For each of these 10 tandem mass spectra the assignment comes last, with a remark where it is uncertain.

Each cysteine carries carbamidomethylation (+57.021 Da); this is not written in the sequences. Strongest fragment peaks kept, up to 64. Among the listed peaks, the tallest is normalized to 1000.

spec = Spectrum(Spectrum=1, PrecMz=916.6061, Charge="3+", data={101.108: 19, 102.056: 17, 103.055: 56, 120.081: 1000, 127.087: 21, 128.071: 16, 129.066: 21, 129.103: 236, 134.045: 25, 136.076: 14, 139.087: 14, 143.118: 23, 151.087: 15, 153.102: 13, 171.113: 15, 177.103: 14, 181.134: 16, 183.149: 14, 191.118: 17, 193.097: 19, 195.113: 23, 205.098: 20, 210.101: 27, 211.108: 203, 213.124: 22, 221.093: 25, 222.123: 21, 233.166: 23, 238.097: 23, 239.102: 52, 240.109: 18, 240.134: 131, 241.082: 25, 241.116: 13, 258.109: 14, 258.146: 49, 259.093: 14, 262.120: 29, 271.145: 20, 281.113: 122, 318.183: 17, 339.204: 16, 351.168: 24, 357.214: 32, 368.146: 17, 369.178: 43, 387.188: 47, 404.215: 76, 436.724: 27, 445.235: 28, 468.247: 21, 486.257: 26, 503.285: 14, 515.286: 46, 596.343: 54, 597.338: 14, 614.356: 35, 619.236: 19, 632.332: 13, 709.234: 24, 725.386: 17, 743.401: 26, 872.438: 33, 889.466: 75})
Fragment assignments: nothing assigned
Match: none found
Observed mass: 2746.796 Da

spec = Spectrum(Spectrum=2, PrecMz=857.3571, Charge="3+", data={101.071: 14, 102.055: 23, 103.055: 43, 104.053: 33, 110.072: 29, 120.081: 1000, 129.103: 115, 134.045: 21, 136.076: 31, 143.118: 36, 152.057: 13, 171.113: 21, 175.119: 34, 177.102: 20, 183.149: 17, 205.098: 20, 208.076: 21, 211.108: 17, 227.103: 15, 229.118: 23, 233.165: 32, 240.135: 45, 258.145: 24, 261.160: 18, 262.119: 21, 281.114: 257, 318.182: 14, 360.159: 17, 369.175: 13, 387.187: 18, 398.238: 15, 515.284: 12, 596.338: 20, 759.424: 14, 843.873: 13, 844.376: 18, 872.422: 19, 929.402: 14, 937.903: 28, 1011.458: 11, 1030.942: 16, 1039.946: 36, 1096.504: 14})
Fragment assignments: nothing assigned
Match: unknown
Observed mass: 2569.049 Da

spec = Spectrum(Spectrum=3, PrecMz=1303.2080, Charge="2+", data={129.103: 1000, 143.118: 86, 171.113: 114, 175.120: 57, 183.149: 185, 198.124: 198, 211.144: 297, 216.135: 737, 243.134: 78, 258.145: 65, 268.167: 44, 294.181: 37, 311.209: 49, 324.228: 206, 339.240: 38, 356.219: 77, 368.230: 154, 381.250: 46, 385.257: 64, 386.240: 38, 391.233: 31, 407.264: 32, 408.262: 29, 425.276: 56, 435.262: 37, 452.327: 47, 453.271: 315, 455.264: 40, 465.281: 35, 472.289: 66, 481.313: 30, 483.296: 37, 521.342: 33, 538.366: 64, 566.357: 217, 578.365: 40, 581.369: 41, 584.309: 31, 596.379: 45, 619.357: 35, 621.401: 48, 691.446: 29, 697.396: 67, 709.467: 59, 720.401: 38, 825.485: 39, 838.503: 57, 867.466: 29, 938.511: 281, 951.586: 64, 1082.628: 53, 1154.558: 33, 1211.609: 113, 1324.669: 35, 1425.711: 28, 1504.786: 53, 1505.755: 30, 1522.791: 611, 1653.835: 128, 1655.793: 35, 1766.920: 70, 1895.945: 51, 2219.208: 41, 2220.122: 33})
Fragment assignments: nothing assigned
Match: no reliable match
Observed mass: 2604.401 Da

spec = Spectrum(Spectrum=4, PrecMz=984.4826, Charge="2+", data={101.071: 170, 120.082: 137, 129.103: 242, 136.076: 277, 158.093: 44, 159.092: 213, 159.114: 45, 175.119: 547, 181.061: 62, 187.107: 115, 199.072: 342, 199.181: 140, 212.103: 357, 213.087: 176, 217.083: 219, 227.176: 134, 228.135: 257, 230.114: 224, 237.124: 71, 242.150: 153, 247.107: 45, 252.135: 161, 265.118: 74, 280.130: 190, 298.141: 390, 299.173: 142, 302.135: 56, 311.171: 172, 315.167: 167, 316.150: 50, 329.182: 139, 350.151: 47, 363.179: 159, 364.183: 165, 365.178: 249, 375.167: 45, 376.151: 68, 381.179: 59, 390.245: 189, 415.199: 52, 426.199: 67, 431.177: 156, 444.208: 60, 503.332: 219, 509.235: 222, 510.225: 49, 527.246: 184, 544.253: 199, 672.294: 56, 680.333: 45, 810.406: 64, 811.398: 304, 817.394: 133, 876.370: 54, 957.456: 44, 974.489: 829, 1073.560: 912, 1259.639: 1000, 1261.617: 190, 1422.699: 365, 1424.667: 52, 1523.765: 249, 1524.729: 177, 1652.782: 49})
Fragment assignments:
mz,ion
175.119,y1+
1424.667,y11+
1652.782,y13+
187.107,b2+
316.150,b3+
431.177,b4+
544.253,b5+
158.093,y1-NH3+
298.141,b3-H2O+
159.114,a2+
120.082,F immonium
Match: VSEDLCDEEKTFLARR
Match confidence: low
Other candidates: none
Observed mass: 1966.951 Da

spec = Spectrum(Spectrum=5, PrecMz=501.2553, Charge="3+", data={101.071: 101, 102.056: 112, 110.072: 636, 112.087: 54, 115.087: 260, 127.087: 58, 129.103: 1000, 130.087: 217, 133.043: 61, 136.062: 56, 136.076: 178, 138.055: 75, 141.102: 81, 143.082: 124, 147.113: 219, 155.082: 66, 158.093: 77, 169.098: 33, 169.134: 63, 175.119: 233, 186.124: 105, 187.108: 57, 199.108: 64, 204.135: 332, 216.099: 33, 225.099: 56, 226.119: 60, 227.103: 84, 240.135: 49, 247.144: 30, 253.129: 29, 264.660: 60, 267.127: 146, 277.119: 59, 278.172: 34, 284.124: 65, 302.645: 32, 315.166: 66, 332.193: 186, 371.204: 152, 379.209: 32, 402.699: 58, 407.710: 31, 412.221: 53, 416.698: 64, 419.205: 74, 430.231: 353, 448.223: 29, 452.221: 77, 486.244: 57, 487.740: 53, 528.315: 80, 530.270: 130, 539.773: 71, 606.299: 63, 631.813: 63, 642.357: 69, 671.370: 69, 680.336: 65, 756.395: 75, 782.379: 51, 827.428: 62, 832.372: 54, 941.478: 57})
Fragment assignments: nothing assigned
Match: no peptide assigned
Observed mass: 1500.744 Da

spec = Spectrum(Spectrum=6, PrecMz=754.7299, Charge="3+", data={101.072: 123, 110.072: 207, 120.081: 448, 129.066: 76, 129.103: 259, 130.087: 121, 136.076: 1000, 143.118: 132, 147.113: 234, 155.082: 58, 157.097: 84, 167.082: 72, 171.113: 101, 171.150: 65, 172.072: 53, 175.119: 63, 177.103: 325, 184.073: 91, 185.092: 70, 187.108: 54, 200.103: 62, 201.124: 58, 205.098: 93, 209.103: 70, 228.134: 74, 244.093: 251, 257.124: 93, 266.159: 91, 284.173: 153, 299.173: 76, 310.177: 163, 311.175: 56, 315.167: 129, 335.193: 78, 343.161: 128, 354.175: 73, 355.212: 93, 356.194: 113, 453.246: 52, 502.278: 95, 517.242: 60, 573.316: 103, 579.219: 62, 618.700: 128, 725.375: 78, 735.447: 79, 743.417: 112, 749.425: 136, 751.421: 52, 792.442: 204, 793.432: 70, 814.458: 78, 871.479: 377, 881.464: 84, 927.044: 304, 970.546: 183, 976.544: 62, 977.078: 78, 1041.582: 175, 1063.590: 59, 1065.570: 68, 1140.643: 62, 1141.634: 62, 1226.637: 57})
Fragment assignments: nothing assigned
Match: no reliable match
Observed mass: 2261.168 Da

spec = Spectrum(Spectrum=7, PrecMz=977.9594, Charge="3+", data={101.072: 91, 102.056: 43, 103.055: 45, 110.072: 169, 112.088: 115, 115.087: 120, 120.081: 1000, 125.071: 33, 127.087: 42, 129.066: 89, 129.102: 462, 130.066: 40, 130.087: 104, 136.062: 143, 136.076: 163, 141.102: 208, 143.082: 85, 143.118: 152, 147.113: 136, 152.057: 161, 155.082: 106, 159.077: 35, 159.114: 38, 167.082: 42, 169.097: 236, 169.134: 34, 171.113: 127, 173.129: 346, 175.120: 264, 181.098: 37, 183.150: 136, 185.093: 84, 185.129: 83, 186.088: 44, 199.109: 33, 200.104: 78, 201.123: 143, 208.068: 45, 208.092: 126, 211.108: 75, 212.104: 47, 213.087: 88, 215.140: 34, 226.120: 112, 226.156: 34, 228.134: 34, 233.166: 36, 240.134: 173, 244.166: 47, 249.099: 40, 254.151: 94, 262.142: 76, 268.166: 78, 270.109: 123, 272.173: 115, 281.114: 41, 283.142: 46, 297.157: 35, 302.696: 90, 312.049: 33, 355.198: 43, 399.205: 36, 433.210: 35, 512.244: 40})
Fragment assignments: nothing assigned
Match: unidentified
Observed mass: 2930.856 Da

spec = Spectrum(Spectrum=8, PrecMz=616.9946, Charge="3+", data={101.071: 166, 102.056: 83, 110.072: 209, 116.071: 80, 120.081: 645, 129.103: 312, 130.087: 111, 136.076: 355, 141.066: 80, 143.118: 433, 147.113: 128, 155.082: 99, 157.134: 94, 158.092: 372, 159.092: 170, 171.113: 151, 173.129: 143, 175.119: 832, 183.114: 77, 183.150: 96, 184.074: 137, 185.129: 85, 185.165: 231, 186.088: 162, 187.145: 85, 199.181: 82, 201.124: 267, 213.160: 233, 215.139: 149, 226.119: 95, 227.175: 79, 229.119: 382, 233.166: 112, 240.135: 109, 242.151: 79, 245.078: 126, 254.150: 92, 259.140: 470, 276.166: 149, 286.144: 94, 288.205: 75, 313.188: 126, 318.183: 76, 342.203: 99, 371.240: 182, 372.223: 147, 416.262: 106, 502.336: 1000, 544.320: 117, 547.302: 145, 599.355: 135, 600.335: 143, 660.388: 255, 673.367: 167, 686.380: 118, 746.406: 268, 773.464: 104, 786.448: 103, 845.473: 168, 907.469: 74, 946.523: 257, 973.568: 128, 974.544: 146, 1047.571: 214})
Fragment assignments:
mz,ion
175.119,y1+
416.262,y3+
544.320,y4+
673.367,y5+
786.448,y6+
185.129,b2+
313.188,b3+
158.092,y1-NH3+
157.134,a2+
254.150,internal VPG
101.071,Q immonium
102.056,E immonium
120.081,F immonium
136.076,Y immonium
Match: LAQVPGFEGYLEQLQR isolated at M+1
Match confidence: fairly high
Other candidates: none
Share of listed intensity explained: 27%
Bond coverage: 7 of 15
Observed mass: 1847.962 Da (M+1 peak)
Residues the ladder does not order: L1-A2, V4-Y10, L14-Q15

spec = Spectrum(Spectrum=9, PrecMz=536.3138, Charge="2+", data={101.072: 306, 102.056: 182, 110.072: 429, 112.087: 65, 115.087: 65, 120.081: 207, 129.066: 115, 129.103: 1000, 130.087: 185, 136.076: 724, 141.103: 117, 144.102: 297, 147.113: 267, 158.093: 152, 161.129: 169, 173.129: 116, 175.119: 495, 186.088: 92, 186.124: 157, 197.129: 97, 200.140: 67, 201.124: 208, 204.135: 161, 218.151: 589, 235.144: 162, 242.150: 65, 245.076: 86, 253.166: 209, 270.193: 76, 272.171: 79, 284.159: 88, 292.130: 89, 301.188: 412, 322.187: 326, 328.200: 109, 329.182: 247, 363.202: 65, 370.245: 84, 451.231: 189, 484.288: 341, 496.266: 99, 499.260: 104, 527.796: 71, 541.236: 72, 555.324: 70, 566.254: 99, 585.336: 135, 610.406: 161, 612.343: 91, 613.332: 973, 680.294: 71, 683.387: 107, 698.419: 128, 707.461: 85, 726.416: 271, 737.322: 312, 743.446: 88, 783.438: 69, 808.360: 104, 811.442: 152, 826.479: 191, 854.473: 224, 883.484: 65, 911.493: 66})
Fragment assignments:
mz,ion
147.113,y1+
218.151,y2+
613.332,b6+
726.416,b7+
854.473,b8+
129.103,y1-H2O+
130.087,y1-NH3+
200.140,y2-H2O+
201.124,y2-NH3+
328.200,y3-H2O+
329.182,y3-NH3+
585.336,a6+
698.419,a7+
826.479,a8+
527.796,precursor-NH3++
101.072,Q immonium
Match: ALKDANLQAK
Match confidence: medium
Other candidates: none
Observed mass: 1070.613 Da

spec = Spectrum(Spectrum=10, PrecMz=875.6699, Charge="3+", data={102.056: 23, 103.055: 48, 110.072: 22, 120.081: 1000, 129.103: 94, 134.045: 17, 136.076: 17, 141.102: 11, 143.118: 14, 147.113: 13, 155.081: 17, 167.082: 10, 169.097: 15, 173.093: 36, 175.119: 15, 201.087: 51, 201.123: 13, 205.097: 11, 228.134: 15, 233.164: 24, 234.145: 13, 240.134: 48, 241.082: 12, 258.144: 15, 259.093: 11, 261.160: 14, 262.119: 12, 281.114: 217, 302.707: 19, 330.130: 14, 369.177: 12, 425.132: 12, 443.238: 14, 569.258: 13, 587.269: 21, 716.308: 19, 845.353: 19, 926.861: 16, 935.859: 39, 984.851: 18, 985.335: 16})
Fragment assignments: nothing assigned
Match: unidentified
Observed mass: 2623.988 Da

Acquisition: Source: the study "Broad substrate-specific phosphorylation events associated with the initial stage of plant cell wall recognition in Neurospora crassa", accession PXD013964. The material is from Neurospora crassa. Protease for the digest: trypsin. Instrument | Q Exactive.